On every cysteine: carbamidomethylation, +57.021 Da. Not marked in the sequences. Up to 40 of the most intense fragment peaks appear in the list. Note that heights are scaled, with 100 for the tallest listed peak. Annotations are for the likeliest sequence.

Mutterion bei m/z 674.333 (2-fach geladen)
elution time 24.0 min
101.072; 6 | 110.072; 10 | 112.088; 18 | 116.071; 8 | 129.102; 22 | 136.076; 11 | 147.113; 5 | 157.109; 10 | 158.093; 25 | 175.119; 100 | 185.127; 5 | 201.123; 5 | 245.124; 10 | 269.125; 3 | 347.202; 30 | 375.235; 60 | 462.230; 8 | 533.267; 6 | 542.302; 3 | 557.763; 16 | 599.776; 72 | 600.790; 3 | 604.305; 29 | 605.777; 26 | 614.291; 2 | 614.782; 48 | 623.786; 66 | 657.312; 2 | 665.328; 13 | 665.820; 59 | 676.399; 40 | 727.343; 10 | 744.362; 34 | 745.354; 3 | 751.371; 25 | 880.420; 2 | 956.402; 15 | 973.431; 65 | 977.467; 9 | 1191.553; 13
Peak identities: y1 +R at 175.119; y3 +IS at 375.235; y5 +ND at 604.305; y11 at 1191.553; b5 at 542.302; b7 +SD at 744.362; b9 +ND at 973.431; y1-H2O at 157.109; y1-NH3 at 158.093; y2-NH3 at 245.124; b7-NH3 at 727.343; b9-NH3 at 956.402; parent-H2O++ at 665.328; parent-NH3++ at 665.820; internal LS at 201.123; imm Q at 101.072; imm R-NH3 at 112.088
Possible sequences:
#1 RGSQLSDNDISR (prob. 0.90)
Chemical formula: C52H90N20O22 | Theoretical neutral mass: 1346.6539 Da | Share of listed intensity explained: 53% | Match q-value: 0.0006 | Residues whose order the peaks leave open: G2-L5, S6-D7, N8-D9, I10-S11

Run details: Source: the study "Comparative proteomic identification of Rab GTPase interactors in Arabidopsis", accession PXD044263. The analysed material came from Arabidopsis thaliana. Recorded for this sample: strain: Col-0; material: roots; treatment: naphthyl acetic acid; dose: 5 µM; time: 3 days after treatment (17 days growth); medium: 0.3x Murashige and Skoog, 1% sucrose, liquid; extract: anti-GFP co-immunoprecipitation of crosslinked microsomes. The protease used was trypsin. The instrument was Q Exactive.